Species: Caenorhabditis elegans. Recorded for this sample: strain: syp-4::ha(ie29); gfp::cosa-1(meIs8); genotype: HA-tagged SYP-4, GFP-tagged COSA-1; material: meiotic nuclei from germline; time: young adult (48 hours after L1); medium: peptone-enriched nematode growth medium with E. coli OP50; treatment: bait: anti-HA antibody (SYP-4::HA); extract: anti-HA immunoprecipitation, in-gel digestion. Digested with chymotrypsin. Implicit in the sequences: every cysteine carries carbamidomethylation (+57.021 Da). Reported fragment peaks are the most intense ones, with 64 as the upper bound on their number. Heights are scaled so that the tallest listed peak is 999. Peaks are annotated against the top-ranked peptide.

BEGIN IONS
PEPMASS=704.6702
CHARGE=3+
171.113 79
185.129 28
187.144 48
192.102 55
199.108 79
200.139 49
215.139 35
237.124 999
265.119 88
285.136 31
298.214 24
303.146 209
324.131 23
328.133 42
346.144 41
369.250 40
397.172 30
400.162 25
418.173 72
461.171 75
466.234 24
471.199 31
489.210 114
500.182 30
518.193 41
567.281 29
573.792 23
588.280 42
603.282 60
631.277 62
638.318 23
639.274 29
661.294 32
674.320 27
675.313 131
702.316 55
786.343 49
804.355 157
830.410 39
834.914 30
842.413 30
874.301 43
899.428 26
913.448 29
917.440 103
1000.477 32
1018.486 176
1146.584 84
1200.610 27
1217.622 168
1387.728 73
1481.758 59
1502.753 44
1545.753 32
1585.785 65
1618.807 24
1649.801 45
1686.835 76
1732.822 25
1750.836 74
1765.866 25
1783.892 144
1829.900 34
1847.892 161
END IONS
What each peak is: 171.113 = internal GI, 185.129 = internal IA, 187.144 = internal TI-CO, 199.108 = internal PT, 200.139 = internal AK, 215.139 = internal TI, 237.124 = a2, 265.119 = b2, 285.136 = y2-H2O, 303.146 = y2, 324.131 = internal ADH, 328.133 = internal PTM(+15.99)-H2O, 346.144 = internal PTM(+15.99), 400.162 = y3-H2O, 418.173 = y3, 461.171 = internal PTM(+15.99)D, 471.199 = y4-H2O, 489.210 = y4, 518.193 = internal PTM(+15.99)DG, 573.792 = y10++, 588.280 = y5, 631.277 = internal PTM(+15.99)DGI, 675.313 = y6, 786.343 = y7-H2O, 804.355 = y7, 899.428 = y8-H2O, 917.440 = y8, 1000.477 = y9-H2O, 1018.486 = y9, 1146.584 = y10, 1217.622 = y11, 1387.728 = y13, 1502.753 = y14, 1585.785 = y15-CH4SO, 1649.801 = y15, 1686.835 = y16-CH4SO, 1732.822 = y16-H2O, 1750.836 = y16, 1783.892 = y17-CH4SO, 1847.892 = y17
Candidate sequences: {"TYPTM(+15.99)DGIAKTIESVADHF": "99%"}
Modifications: oxidation on M5 | Calculated mass: 2110.9881 Da | Share of listed intensity explained: 82% | Bond coverage: 15 of 18 | Neutral mass: 2110.989 Da